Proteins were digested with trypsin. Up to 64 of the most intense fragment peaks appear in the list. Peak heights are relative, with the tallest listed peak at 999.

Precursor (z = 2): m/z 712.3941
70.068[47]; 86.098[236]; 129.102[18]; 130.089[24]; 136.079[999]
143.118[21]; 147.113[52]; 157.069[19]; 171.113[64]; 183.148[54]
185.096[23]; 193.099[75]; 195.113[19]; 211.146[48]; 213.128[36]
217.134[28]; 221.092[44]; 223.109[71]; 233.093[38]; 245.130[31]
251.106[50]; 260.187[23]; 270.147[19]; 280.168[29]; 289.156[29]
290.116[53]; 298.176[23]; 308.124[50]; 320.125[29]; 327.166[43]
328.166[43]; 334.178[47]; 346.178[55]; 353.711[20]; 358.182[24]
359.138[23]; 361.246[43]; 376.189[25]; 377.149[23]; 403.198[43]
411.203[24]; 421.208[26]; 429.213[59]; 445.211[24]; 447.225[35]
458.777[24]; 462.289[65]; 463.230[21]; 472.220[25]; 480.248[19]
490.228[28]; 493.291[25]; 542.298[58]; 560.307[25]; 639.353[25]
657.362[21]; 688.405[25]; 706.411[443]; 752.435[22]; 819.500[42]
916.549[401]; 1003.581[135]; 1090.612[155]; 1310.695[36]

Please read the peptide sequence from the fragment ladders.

Precursor m/z = 712.3941, charge = 2+, neutral mass = 1422.774 Da.

The y series goes from the C-terminus, and its starting value is water plus a proton (19.018):
y1 147.113: +128.095 = K
y3 361.246: +214.133 = tentatively L/I + T, order unknown
y4 462.289: +101.043 = T
y6 706.411: +244.122 = tentatively F + P, or L/I + M, order unknown
y7 819.500: +113.089 = L/I
y8 916.549: +97.049 = P
y9 1003.581: +87.032 = S
y10 1090.612: +87.031 = S
y12 1310.695: +220.083 = tentatively G + Y, order unknown
Between the last y ion and the whole peptide (MH+): 113.09 = L/I

b ladder (N-terminus first), start = proton (1.007):
b2 171.113: +170.106 = tentatively A + V, or G + L/I, order unknown
b3 334.178: +163.065 = Y
b4 421.208: +87.030 = S

b 171.113 plus y 1310.695 differs from the neutral mass plus two protons by 57.02 = G

Combined: LGYSSPL{244.122}T{214.133}K. These steps give only the mass of each gap. Read L as L or I.

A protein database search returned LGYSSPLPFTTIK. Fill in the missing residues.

- PF: calculated 244.121, observed 244.122
- TI: calculated 214.132, observed 214.133
The peptide's calculated mass is 1422.776 Da.

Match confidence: secure, 99%
Matched peaks:
imm. L/I: 86.098
y1-H2O: 129.102
y1-NH3: 130.089
a2: 143.118
y1: 147.113
b2: 171.113
internal PL-CO: 183.148
internal GY-CO: 193.099
internal PL: 211.146
internal PF-CO: 217.134
internal GY: 221.092
internal YS-CO: 223.109
internal YS-H2O: 233.093
internal PF: 245.130
internal YS: 251.106
internal SPL-H2O: 280.168
internal GYS-H2O: 290.116
internal SPL: 298.176
internal GYS: 308.124
internal PFT-H2O: 328.166
b3: 334.178
internal PFT: 346.178
y6++: 353.711
y3: 361.246
b4-H2O: 403.198
b4: 421.208
internal PFTT: 447.225
y8++: 458.777
y4: 462.289
b5-H2O: 490.228
y9-H2O++: 493.291
internal PFTTI: 560.307
internal PLPFTT: 657.362
y6-H2O: 688.405
y6: 706.411
y7: 819.500
y8: 916.549
y9: 1003.581
y10: 1090.612
y12: 1310.695